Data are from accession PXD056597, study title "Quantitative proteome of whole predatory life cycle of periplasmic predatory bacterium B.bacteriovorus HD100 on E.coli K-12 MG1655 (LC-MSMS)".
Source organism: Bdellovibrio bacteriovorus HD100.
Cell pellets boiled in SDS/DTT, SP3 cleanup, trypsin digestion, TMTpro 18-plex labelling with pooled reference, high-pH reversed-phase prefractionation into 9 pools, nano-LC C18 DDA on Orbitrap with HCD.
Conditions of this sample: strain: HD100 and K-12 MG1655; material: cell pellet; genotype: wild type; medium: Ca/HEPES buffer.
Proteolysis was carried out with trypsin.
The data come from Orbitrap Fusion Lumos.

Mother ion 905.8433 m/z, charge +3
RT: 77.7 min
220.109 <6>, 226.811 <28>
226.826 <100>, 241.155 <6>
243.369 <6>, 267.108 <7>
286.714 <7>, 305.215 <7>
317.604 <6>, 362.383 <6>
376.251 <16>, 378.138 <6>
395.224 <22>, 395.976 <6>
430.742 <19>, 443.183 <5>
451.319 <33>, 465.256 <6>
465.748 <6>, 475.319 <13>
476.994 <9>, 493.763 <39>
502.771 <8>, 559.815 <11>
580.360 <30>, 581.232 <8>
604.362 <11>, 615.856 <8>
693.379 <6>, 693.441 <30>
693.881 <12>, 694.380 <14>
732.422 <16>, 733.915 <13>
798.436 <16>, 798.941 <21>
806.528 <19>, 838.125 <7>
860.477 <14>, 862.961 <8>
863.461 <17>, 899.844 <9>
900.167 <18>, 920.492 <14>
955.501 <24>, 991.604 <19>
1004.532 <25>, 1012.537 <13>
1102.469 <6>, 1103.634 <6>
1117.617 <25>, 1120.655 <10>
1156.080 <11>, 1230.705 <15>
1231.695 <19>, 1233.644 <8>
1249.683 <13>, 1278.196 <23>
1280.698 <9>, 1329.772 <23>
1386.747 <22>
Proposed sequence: [TMTpro]-AVEQGASGLLVHEENALIEK[TMTpro]
Assignment confidence: 0.99
Other contenders: -
PTMs: a TMTpro tag on the N-terminus and a TMTpro tag on K20
Elemental formula: C107[13C]14H201N27[15N]4O38
Monoisotopic mass: 2714.5100 Da
Error: -0.7 ppm
Intensity explained: 54%
Cleavages seen: 16 of 19
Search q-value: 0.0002
Protein match: UDP-N-acetylmuramoyl-tripeptide--D-alanyl-D-alanine ligase (murF, Q6MIF5)
Neutral mass: 2714.508 Da
Annotation: y1 = 451.32 | y2 = 580.36 | y3 = 693.44 | y4 = 806.53 | y6 = 991.60 | y7 = 1120.66 | y8 = 1249.68 | y9 = 1386.75 | y9^2 = 693.88 | b1 = 376.25 | b2 = 475.32 | b3 = 604.36 | b4 = 732.42 | b6 = 860.48 | b8 = 1004.53 | b9 = 1117.62 | b10 = 1230.71 | b11 = 1329.77 | b12^2 = 733.92 | b13^2 = 798.44 | b14^2 = 862.96 | b16^2 = 955.50 | y7-NH3 = 1103.63 | y8-H2O = 1231.70 | precursor-H2O^3 = 899.84 | precursor-NH3^3 = 900.17 | int. HE = 267.11 | tag ion = 305.22 | y9^2+i = 694.38 | b13^2+i = 798.94